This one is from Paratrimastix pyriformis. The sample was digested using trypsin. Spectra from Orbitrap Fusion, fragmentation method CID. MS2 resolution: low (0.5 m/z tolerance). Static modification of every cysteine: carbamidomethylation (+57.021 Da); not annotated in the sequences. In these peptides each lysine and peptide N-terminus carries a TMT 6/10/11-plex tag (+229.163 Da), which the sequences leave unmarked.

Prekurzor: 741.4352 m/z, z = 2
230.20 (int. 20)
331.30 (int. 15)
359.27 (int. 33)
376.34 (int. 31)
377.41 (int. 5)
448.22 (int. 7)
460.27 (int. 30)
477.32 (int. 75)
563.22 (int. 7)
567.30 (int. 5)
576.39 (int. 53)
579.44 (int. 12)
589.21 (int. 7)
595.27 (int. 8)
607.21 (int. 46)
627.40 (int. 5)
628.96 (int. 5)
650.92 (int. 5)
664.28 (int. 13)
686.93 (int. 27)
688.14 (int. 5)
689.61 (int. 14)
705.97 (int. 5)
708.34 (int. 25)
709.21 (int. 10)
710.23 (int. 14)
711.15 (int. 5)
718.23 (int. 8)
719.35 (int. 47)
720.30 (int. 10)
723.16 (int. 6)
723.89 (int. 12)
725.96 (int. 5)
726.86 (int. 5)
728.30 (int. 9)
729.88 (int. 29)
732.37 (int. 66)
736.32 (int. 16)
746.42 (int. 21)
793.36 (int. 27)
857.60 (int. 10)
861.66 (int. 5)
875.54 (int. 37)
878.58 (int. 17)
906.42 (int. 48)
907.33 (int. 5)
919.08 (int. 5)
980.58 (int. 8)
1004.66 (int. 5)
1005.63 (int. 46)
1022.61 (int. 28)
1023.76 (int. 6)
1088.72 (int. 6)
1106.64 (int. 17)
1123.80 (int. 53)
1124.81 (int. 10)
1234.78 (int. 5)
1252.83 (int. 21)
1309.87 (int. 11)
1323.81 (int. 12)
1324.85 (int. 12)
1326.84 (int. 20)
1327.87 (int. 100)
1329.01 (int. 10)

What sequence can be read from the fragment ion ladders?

The precursor ion (m/z 741.4352, charge 2+) has a neutral mass of 1480.856 Da.

For the y series, read from the C-terminus and start from water plus a proton (19.018):
y1 376.34: +357.32 = K(+229.16)
y2 477.32: +100.98 = T
y3 576.39: +99.07 = V
y4 689.61: +113.22 = L/I
y5 746.42: +56.81 = G
y6 875.54: +129.12 = E
y7 1022.61: +147.07 = F
y8 1123.80: +101.19 = T
MH+ minus the last y ion: 358.06 = E with the terminal +229.16

For the b series, read from the N-terminus and start from a proton (1.007):
b1 359.27: +358.26 = E with the terminal +229.16
b2 460.27: +101.00 = T
b3 607.21: +146.94 = F
b4 736.32: +129.11 = E
b5 793.36: +57.04 = G
b6 906.42: +113.06 = L/I
b7 1005.63: +99.21 = V
b8 1106.64: +101.01 = T
Step from the final b ion to the whole peptide (MH+ - H2O): 357.21 = K(+229.16)

Calculated mass 1480.854 Da; matched peptide ETFEGLVTK. Note that the steps do not separate L from I.

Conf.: confident, 99%
Peak identities: y1 = 376.34; y2 = 477.32; y3 = 576.39; y4 = 689.61; y5 = 746.42; y6 = 875.54; y7 = 1022.61; y8 = 1123.80; b1 = 359.27; b2 = 460.27; b3 = 607.21; b4 = 736.32; b5 = 793.36; b6 = 906.42; b7 = 1005.63; b8 = 1106.64; y6-H2O = 857.60; y7-H2O = 1004.66; b3-H2O = 589.21; b4-H2O = 718.23; b8-H2O = 1088.72; a1 = 331.30; a3 = 579.44; a4 = 708.34; a6 = 878.58; parent-H2O^2 = 732.37; y1 iso1 = 377.41; b6 iso1 = 907.33; y7 iso1 = 1023.76; y8 iso1 = 1124.81